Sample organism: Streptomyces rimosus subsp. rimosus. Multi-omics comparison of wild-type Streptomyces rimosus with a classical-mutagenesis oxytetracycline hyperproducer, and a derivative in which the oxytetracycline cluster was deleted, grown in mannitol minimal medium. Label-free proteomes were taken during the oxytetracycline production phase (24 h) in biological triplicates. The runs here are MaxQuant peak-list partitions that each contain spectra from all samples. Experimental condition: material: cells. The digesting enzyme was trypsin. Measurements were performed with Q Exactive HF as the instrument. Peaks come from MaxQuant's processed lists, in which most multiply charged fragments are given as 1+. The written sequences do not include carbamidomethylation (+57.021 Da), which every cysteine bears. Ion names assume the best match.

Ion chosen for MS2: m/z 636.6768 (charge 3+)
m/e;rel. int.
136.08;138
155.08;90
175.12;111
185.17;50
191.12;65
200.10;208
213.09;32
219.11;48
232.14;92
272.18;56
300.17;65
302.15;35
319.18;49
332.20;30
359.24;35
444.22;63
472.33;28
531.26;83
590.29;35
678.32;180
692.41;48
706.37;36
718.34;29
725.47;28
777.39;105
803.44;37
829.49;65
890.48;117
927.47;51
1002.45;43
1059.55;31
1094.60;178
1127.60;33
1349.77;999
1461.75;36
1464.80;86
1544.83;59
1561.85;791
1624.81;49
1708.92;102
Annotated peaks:
- 175.12: y1+ +R
- 359.24: y3+ +AL
- 472.33: y4+ +L
- 692.41: y6+ +GY
- 1094.60: y10+
- 1349.77: y12+ +VR
- 1464.80: y13+ +D
- 1561.85: y14+ +P
- 1708.92: y15+ +F
- 890.48: y16++ +A
- 200.10: b3+ +GAA
- 444.22: b5+ +FP
- 1544.83: y14-NH3+
- 191.12: int. AF-CO
- 213.09: int. PD
- 219.11: int. AF
- 136.08: imm Y
Candidate: GAAFPDVRPAYAGYLALR, probability 99%
Molecular formula: C89H134N24O23 | Monoisotopic mass: 1907.0054 Da | Error: +1.7 ppm | Matched intensity: 70% | Cleavages seen: 10 of 17 | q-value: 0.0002 | Source protein: 6-hydroxynicotinate 3-monooxygenase (SRIMR7_06745, A0ABY3YW09) | Species: Streptomyces rimosus | Order not shown by the fragments: G1-A2, V7-R8, P9-A12, G13-Y14, A16-L17